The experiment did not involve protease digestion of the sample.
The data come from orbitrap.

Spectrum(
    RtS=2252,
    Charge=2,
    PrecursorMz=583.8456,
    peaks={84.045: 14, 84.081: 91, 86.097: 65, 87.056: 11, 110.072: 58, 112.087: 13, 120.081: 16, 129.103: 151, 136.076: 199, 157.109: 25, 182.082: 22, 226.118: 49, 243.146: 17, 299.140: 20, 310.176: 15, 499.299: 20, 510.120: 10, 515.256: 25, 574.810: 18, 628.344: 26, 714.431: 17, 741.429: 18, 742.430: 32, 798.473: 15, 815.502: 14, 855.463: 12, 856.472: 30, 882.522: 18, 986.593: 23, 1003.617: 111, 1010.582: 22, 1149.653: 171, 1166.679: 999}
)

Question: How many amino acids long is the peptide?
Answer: A total of 9 residues.

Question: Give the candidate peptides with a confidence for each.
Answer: RQFVKRIGY (prob. 0.99)

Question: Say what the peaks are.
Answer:
m/z 1166.679: precursor
m/z 136.076: imm. Y
m/z 84.081: imm. K-NH3
m/z 86.097: imm. L/I
m/z 182.082: y1
m/z 1010.582: y8
m/z 882.522: y7
m/z 120.081: imm. F
m/z 798.473: b6-NH3
m/z 310.176: y5-NH3^2
m/z 815.502: b6
m/z 84.045: imm. Q-NH3
m/z 112.087: imm. R-NH3

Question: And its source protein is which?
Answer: Ectopic P granules protein 5 homolog (EPG5, Q9HCE0), residues 637 to 645.

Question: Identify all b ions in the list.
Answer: b6.

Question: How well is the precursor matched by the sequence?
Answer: By calculation the m/z is 583.8433, which means an error of +4.0 ppm.